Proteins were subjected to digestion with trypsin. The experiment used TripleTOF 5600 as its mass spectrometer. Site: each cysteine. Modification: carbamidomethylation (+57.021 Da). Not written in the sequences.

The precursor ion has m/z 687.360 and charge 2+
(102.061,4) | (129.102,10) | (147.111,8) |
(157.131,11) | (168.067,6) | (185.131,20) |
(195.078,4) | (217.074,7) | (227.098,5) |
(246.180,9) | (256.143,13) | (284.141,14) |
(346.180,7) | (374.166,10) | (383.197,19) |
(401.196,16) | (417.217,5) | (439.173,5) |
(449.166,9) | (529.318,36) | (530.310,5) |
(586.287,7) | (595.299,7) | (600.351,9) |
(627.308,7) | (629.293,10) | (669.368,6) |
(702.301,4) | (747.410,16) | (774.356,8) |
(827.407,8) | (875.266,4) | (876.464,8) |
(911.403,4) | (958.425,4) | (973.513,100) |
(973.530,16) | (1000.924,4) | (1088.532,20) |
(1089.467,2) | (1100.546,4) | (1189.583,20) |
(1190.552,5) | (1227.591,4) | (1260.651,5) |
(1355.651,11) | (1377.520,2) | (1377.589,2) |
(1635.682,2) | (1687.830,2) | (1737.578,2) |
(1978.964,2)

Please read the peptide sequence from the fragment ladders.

Precursor m/z 687.360 at 2+ works out to 1372.705 Da neutral mass.

For the y series, read from the C-terminus and start from water plus a proton (19.018):
y1 147.111: +128.093 = K
y2 246.180: +99.069 = V
y4 529.318: +283.138 = a gap that could be P + W
y5 600.351: +71.033 = A
y6 747.410: +147.059 = F
y7 876.464: +129.054 = E
y8 973.513: +97.049 = P
y9 1088.532: +115.019 = D
y10 1189.583: +101.051 = T
Final y -> MH+: 184.13 = a gap that could be A + L/I

Take a proton (1.007) as the start and read the b series from the N-terminus:
b2 185.131: +184.124 = a gap that could be A + L/I
b4 401.196: +216.065 = a gap that could be D + T, or E + S
b6 627.308: +226.112 = a gap that could be E + P

So far the sequence reads <gap 184.124>TDPEFA<gap 283.138>VK, with masses in place of the unread parts.

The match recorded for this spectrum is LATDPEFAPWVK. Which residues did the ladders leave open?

LA weighs 184.121, for the gap of 184.124.
PW weighs 283.132, for the gap of 283.138.
Whole peptide: calculated 1372.703 Da, measured 1372.705.

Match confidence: 99%
Ions assigned:
129.102,y1-18
147.111,y1
157.131,a2
185.131,b2
246.180,y2
256.143,int. PW-28
284.141,int. PW
383.197,b4-18
401.196,b4
529.318,y4
586.287,y10-18^2
595.299,y10^2
600.351,y5
627.308,b6
747.410,y6
774.356,b7
827.407,b8-18
876.464,y7
973.513,y8
1088.532,y9
1189.583,y10
1227.591,b11
1260.651,y11